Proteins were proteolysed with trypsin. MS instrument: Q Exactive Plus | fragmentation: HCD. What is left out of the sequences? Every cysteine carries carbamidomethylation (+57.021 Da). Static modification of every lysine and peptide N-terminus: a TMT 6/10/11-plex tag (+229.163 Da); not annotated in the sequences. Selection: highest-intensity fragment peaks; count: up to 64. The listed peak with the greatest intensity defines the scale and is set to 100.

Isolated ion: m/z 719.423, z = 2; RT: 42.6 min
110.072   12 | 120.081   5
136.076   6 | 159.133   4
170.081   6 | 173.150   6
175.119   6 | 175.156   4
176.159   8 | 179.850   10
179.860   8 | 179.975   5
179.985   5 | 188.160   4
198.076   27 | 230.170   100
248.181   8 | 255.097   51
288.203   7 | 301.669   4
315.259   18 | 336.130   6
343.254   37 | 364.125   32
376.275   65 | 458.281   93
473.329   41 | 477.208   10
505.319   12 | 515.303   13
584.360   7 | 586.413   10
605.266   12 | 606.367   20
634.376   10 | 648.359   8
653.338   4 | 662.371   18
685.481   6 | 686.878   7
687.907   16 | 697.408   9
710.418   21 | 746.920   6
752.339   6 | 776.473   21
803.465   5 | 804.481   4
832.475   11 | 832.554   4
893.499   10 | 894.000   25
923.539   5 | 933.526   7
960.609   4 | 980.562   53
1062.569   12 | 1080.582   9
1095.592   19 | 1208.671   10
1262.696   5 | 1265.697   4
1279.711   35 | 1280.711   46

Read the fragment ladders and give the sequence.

The uncharged mass of the precursor at m/z 719.423 (2+) is 1436.831 Da.

y ions, from the C-terminus, starting at water plus a proton (19.018):
y1 376.275: +357.257 = K(+229.16)
y2 505.319: +129.044 = E
y3 606.367: +101.048 = T
y5 776.473: +170.106 = possibly A + V, or G + L/I (order not shown)
y6 923.539: +147.066 = F
y7 980.562: +57.023 = G
y8 1095.592: +115.030 = D
Subtracting the last y ion from MH+: 342.25 = L/I with the terminal +229.16

b ions: N-terminus first, starting mass one proton (1.007):
b1 343.254: +342.247 = L/I with the terminal +229.16
b2 458.281: +115.027 = D
b3 515.303: +57.022 = G
b4 662.371: +147.068 = F
b6 832.475: +170.104 = possibly A + V, or G + L/I (order not shown)
b7 933.526: +101.051 = T
b8 1062.569: +129.043 = E
What remains between the final b ion and the whole peptide (MH+, less water)? 357.26 = K(+229.16)

The steps fix LDGF<170.104>TEK, where a mass stands for residues that they leave open. Mass does not tell L from I, so L stands for either.

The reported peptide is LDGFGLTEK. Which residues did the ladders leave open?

The gap of 170.104 is GL, calculated 170.106.
Its calculated mass is 1436.828 Da, and the precursor gives 1436.831.

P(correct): 99%
Fragment assignments:
ion	m/z
immonium F	120.081
whole tag	230.170
a1	315.259
b1	343.254
y1	376.275
b2	458.281
y2	505.319
b3	515.303
y3	606.367
a4	634.376
b4	662.371
precursor-18^2+	710.418
y5	776.473
a6	804.481
b6	832.475
y6	923.539
b7	933.526
y7	980.562
b8	1062.569
y8	1095.592